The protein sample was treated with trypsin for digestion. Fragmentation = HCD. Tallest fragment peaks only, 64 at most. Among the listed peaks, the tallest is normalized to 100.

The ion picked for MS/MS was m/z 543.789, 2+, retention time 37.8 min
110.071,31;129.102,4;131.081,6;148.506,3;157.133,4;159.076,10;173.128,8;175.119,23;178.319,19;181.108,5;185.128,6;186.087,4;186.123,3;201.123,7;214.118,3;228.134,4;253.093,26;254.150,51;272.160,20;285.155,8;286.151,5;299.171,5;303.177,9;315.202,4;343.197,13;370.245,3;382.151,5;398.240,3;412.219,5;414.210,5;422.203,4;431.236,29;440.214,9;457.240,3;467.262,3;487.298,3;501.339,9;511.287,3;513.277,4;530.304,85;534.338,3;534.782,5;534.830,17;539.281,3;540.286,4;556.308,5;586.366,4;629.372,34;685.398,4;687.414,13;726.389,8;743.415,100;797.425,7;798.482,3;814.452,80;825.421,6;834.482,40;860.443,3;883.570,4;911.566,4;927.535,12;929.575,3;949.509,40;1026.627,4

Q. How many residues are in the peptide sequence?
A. Residues: 9.

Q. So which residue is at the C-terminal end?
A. It is arginine (R).

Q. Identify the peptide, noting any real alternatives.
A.
- HDFTVNVVR (confidence 0.99)

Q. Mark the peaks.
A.
  110.071 Imm-H
  175.119 y1
  253.093 b2
  382.151 b3-H2O
  487.298 y4
  534.782 parent-H2O 2+
  586.366 y5
  687.414 y6
  834.482 y7
  949.509 y8
Likely also present: ASLANVVQQR, 2+, precursor 543.31. Ions: b2 159.076, b3 272.160, y2 303.177, b4 343.197, y3 431.236, b5 457.240, y4 530.304, b6 556.308, y5 629.372, y6 743.415, y7 814.452, y8 927.535